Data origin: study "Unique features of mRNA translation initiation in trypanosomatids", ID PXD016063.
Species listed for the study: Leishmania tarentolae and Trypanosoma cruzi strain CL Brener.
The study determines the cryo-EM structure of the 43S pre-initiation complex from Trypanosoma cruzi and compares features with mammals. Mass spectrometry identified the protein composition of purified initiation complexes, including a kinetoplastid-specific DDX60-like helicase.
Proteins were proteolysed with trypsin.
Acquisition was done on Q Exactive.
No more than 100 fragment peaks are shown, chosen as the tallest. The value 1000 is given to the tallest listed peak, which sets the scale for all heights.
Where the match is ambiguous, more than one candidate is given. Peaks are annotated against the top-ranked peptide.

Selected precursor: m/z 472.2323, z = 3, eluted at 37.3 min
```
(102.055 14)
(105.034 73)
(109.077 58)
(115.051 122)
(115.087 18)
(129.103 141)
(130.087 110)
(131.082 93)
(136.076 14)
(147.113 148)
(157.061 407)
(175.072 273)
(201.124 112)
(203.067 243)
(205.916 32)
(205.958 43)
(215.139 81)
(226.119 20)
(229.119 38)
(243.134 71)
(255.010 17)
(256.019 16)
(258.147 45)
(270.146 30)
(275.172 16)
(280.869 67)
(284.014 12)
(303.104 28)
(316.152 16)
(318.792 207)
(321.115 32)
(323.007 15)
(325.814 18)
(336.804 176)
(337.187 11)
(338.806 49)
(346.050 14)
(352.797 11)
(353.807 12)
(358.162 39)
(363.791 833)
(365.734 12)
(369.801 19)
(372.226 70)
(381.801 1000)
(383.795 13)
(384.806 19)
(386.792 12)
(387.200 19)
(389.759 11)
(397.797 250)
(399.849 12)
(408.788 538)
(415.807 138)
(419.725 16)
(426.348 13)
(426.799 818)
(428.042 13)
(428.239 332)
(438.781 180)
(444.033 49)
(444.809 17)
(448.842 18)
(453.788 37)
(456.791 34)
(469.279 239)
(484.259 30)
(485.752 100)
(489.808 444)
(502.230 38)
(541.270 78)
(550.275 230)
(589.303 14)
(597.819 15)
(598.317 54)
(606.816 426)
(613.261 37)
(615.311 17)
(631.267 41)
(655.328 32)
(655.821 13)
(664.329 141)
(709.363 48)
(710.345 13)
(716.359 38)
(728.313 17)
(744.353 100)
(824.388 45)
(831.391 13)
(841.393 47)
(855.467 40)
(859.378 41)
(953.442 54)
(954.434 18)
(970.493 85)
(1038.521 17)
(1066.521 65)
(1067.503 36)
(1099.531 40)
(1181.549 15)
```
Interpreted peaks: 147.113: y1 +K, 275.172: y2 +Q, 372.226: y3 +P, 469.279: y4 +P, 598.317: y5 +E, 855.467: y7 +TR, 428.239: y7++, 970.493: y8 +D, 485.752: y8++, 1099.531: y9 +E, 550.275: y9++, 606.816: y10++ +L, 664.329: y11++ +D, 203.067: b2 +SD, 316.152: b3 +L, 129.103: y1-H2O, 130.087: y1-NH3, 258.147: y2-NH3, 419.725: y7-NH3++, 541.270: y9-H2O++, 655.328: y11-H2O++, 655.821: y11-NH3++, 175.072: a2, 358.162: DLE internal, 387.200: TRE internal, 502.230: EDTR internal, 102.055: imm E
What it could be:
* SDLEDTREPPQK (prob. 0.99)
Modified residues: none
Formula: C58H95N17O24
Calculated mass: 1413.6736 Da
Share of listed intensity explained: 30%
Backbone bonds with an ion: 10 of 11
Order taken from the database: T6-R7